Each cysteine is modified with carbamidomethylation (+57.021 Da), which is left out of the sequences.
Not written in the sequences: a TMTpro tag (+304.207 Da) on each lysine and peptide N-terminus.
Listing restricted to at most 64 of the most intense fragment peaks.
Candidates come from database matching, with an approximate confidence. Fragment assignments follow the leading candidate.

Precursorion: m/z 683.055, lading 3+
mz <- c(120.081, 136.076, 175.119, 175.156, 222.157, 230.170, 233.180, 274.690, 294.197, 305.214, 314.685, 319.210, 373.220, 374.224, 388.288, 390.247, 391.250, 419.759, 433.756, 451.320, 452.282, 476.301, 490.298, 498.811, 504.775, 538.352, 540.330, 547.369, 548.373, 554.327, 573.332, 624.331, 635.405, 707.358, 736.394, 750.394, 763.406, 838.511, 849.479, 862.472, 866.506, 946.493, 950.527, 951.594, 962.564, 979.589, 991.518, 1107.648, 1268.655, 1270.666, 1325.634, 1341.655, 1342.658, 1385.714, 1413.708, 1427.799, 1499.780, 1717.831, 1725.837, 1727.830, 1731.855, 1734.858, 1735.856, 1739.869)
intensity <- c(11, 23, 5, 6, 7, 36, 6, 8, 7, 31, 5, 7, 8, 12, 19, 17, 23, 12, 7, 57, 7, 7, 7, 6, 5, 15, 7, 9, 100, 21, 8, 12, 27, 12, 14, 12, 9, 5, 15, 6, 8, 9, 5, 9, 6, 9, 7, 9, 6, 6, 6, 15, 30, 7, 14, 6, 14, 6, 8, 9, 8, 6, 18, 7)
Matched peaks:
ion	m/z
y1 +K	451.320
y2 +P	548.373
y2++	274.690
b4	866.506
b4++	433.756
b5 +L	979.589
b5++	490.298
b6 +Q	1107.648
b6++	554.327
b9 +YND	1499.780
b9++	750.394
b2-NH3	573.332
b3-NH3	736.394
b4-NH3	849.479
b5-NH3	962.564
a4	838.511
a5	951.594
imm(Y)	136.076
intact tag	305.214
Peptide matches:
#1 REYLLQYNDPK (99%)
Elemental formula: C81[13C]14H149N19[15N]4O26 | Monoisotopic mass: 2046.1395 Da | Explained intensity: 43% | Cleavages seen: 5 of 10 | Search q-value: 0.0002 | Neutral mass: 2046.143 Da | Order not fixed by the main ion series: R1-L4, Y7-D9

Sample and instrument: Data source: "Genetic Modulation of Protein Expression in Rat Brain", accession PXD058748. Source species: Rattus norvegicus. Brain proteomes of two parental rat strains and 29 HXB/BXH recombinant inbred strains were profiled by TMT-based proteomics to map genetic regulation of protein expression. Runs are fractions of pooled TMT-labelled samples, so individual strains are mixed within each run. The sample: material: whole brain. Cleaved with trypsin. Instrument: Orbitrap Fusion, HCD.